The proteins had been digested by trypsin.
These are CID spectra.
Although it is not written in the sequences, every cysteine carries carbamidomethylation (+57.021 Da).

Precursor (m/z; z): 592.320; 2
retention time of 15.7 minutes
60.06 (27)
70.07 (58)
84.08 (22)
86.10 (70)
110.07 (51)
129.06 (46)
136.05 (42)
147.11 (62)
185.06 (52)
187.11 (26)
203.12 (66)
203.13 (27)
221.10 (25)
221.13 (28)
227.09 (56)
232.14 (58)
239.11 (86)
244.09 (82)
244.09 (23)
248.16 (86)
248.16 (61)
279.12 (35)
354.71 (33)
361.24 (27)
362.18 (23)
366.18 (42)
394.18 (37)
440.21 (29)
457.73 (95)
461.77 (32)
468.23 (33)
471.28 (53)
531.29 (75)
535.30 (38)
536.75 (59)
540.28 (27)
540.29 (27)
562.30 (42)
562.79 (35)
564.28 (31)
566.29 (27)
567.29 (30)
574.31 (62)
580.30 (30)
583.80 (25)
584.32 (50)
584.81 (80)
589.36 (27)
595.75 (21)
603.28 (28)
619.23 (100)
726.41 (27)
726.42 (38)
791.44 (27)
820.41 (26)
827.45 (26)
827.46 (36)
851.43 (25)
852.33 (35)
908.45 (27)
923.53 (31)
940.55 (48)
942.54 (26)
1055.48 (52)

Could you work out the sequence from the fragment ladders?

With m/z 592.320 and charge 2+, the precursor has a neutral mass of 1182.625 Da.

From a start of water plus a proton (19.018), the y ions read from the C-terminal end:
y1 147.11: +128.09 = K
y2 248.16: +101.05 = T
y3 361.24: +113.08 = L/I
y5 589.36: +228.12 = perhaps D + L/I, or E + V (order unknown)
y6 726.42: +137.06 = H
y7 827.46: +101.04 = T
y8 940.55: +113.09 = L/I
From: last y ion; to: whole peptide (MH+); difference: 243.08 = perhaps D + Q, or E + N, or G + W (order unknown)

Result: {243.08}LTH{228.12}LTK, incomplete where a mass is shown. I and L are not distinguished.

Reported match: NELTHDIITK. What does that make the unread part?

243.08: NE, 243.086 by calculation
228.12: DI, 228.111 by calculation
Total: 1182.624 Da calculated, 1182.625 Da from the precursor.

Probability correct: 0.99
Peak identities:
86.10	immonium L/I
110.07	immonium H
147.11	y(1)
244.09	b(2)
248.16	y(2)
354.71	y(6)-H2O^2
361.24	y(3)
366.18	int(HDI)
440.21	b(4)-H2O
461.77	y(8)-H2O^2
535.30	y(9)^2
583.80	p-NH3^2
589.36	y(5)
726.42	y(6)
827.46	y(7)
940.55	y(8)